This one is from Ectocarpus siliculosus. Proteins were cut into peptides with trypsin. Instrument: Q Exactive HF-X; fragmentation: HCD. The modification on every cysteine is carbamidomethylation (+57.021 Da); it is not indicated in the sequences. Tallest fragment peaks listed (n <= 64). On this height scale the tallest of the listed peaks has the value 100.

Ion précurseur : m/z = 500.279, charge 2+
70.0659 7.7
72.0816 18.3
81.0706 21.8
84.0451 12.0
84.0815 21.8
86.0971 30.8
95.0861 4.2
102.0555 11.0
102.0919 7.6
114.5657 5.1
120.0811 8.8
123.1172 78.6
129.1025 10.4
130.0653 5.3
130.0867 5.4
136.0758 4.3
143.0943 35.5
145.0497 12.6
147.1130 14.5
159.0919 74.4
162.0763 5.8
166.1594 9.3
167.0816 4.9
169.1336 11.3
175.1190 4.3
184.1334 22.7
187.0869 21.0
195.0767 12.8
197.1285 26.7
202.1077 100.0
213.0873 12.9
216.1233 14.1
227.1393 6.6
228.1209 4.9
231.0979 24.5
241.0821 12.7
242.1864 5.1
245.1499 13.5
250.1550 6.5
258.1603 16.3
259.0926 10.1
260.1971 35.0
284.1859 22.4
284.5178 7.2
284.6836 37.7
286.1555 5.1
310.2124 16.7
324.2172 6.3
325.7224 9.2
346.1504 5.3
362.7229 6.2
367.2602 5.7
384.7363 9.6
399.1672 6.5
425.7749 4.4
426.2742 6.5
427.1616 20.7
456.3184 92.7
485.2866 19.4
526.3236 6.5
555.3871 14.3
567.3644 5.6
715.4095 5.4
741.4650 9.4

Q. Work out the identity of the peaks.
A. 147.1130 (y1); 260.1971 (y2); 456.3184 (y4); 555.3871 (y5); 741.4650 (y6); 259.0926 (b2); 129.1025 (y1-H2O); 130.0867 (y1-NH3); 242.1864 (y2-H2O); 362.7229 (y6-NH3^2+); 241.0821 (b2-H2O); 427.1616 (b3-H2O); 102.0555 (a1); 231.0979 (a2); 310.2124 (int. PVL); 70.0659 (Imm-P); 72.0816 (Imm-V); 84.0451 (Imm-E-H2O); 84.0815 (Imm-K-NH3); 86.0971 (Imm-L/I); 159.0919 (Imm-W)

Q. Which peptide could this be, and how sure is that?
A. EEWVPVLK (99%)